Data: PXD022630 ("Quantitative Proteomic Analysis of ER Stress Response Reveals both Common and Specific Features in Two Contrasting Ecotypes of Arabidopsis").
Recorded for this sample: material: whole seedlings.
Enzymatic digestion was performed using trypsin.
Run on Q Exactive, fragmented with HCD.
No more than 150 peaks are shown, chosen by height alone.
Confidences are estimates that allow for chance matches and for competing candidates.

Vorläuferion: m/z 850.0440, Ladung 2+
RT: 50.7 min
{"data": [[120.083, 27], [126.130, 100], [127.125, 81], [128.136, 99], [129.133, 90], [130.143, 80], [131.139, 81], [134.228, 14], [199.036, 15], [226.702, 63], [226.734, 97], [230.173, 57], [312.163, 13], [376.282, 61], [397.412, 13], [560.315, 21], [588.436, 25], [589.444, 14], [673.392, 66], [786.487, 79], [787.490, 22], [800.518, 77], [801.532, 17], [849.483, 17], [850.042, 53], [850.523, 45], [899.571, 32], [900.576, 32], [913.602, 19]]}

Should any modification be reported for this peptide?
Yes, list a TMT 6/10/11-plex tag on the N-terminus, carbamidomethylation on C2 and a TMT 6/10/11-plex tag on K11.

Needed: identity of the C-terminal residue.
It is lysine (K).

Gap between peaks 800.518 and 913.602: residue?
Gap 113.084: leucine or isoleucine (L/I), residue mass 113.084.

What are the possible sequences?
[TMT6plex]-GC[Carbamidomethyl]LLLLPDVLK[TMT6plex] (99%)

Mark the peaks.
mz,ion
126.130,reporter
127.125,reporter
128.136,reporter
129.133,reporter
130.143,reporter
131.139,reporter
230.173,cleaved tag
312.163,int PDV
376.282,y1
560.315,b3
588.436,y3
589.444,y3 M+1
786.487,b5
787.490,b5 M+1
800.518,y5
801.532,y5 M+1
850.042,precursor(2+)
899.571,b6
900.576,b6 M+1
913.602,y6

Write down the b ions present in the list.
b3, b5 and b6.

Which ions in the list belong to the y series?
y1, y3, y5 and y6.

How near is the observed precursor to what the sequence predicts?
m/z calculated: 850.0332. Resulting error: +12.6 ppm.